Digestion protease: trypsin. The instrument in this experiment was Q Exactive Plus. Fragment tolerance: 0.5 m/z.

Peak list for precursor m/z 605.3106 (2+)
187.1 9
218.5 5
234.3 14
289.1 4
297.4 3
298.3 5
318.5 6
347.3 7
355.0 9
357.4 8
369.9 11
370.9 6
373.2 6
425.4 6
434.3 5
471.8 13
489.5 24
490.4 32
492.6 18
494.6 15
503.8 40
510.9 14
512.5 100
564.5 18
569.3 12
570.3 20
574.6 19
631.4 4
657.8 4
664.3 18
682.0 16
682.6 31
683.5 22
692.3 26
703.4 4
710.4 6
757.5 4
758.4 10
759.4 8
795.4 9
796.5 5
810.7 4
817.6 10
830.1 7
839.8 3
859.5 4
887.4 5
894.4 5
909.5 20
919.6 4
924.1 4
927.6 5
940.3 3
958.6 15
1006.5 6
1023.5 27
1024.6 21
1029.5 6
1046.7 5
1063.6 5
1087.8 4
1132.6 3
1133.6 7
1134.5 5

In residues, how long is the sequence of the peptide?
Residue count: 11.

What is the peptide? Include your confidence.
SVNNIM[+15.9949]TSLSK, 99%

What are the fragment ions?
234.3 (y2), 347.3 (y3), 434.3 (y4), 682.6 (y6), 795.4 (y7), 909.5 (y8), 1023.5 (y9), 512.5 (y9 2+), 187.1 (b2), 1063.6 (b10), 664.3 (y6-H2O), 1006.5 (y9-NH3), 758.4 (b7-H2O), 958.6 (b9-H2O), 796.5 (y7 iso1), 1024.6 (y9 iso1)

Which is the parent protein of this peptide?
ICEBs1 integrase (int, P96629), residues 127 to 137.

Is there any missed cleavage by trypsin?
There are none.